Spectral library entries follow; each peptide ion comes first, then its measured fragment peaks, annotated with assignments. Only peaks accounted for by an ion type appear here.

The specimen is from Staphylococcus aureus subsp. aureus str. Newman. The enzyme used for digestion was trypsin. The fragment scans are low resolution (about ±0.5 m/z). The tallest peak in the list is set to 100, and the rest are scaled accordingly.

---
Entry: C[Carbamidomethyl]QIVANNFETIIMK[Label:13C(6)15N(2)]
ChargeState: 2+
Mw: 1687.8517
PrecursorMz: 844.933
m_z: [272.04, 289.05, 385.18, 399.31, 402.20, 483.36, 501.30, 512.39, 572.24, 613.45, 669.48, 742.46, 800.44, 835.80, 889.64, 1003.78, 1100.66, 1117.71, 1171.71, 1188.65, 1189.68, 1273.71, 1287.76, 1290.76, 1400.86, 1403.81]
I: [4, 12, 5, 8, 27, 5, 14, 7, 5, 6, 5, 8, 13, 25, 12, 12, 6, 38, 5, 100, 4, 7, 77, 6, 33, 5]
ann: ["b_2-NH3", "b_2", "b_3-NH3", "y_3", "b_3", "b_4-H2O", "b_4", "y_4", "b_5", "y_5", "b_6-NH3", "y_6", "b_7", "prec-H2O^2", "y_7", "y_8", "y_9-NH3", "y_9", "y_10-NH3", "y_10", "y_10 iso1", "b_11-NH3", "y_11", "b_11", "y_12", "b_12"]
Posterior probability: 99%

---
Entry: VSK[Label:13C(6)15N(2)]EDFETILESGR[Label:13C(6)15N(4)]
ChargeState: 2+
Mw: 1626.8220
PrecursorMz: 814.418
m_z: [323.36, 329.25, 434.33, 452.30, 458.35, 567.33, 568.44, 571.37, 572.42, 684.46, 712.49, 714.46, 721.62, 765.13, 785.55, 786.53, 805.67, 843.48, 897.58, 914.57, 915.60, 926.64, 944.63, 945.57, 1039.71, 1057.68, 1058.70, 1061.72, 1062.74, 1152.76, 1170.74, 1171.72, 1176.71, 1177.71, 1281.86, 1287.76, 1299.81, 1300.82, 1305.82, 1306.83, 1441.92]
I: [4, 9, 5, 10, 16, 13, 4, 36, 5, 17, 8, 12, 100, 49, 37, 9, 24, 11, 3, 32, 11, 3, 7, 3, 7, 12, 8, 43, 17, 3, 10, 6, 43, 24, 3, 4, 13, 4, 34, 21, 3]
ann: ["b_3", "y_3", "b_4-H2O", "b_4", "y_4", "b_5", "b_5 iso1", "y_5", "y_5 iso1", "y_6", "y_12-H2O^2", "b_6", "y_12^2", "y_13^2", "y_7", "y_7 iso1", "prec-H2O^2", "b_7", "y_8-NH3", "y_8", "y_8 iso1", "b_8-H2O", "b_8", "b_8 iso1", "b_9-H2O", "b_9", "b_9 iso1", "y_9", "y_9 iso1", "b_10-H2O", "b_10", "b_10 iso1", "y_10", "y_10 iso1", "b_11-H2O", "y_11-H2O", "b_11", "b_11 iso1", "y_11", "y_11 iso1", "y_12"]
Posterior probability: 99%

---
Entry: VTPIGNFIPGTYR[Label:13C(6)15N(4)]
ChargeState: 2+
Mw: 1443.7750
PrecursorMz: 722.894
m_z: [603.39, 614.11, 622.86, 698.51, 711.42, 713.78, 824.59, 825.59, 842.60, 863.55, 977.74, 1034.78]
I: [23, 3, 100, 3, 5, 13, 4, 6, 11, 4, 3, 7]
ann: ["y_5", "y_11-H2O^2", "y_11^2", "y_6-H2O", "b_7-H2O", "prec-H2O^2", "b_8-H2O", "b_8-NH3", "b_8", "y_7", "y_8", "y_9"]
Posterior probability: 99%

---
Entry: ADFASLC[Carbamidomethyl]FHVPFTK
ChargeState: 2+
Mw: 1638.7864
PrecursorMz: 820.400
m_z: [492.37, 591.46, 727.46, 728.54, 811.41, 1035.56, 1049.67, 1148.52, 1235.74, 1236.85]
I: [100, 27, 34, 40, 52, 41, 51, 98, 39, 20]
ann: ["y_4 or b_5", "y_5", "y_12^2", "y_6", "prec-H2O^2", "y_8", "b_9", "y_9 or b_10", "y_10", "y_10 iso1"]
Posterior probability: 99%

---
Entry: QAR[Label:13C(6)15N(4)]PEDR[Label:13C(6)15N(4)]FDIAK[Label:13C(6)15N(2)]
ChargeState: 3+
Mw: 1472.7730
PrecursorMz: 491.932
m_z: [155.10, 226.17, 339.33, 384.38, 441.82, 554.69, 559.51, 568.41, 592.41, 616.08, 624.79, 651.70, 660.56, 707.45]
I: [5, 2, 15, 14, 55, 5, 26, 76, 25, 10, 25, 50, 100, 6]
ann: ["y_1", "y_2", "y_3", "y_6^2", "y_7^2", "y_9^2", "b_9-H2O^2", "b_9^2", "b_5", "b_10-H2O^2", "b_10^2", "b_11-H2O^2 or b_11-NH3^2", "b_11^2", "b_6"]
Posterior probability: 99%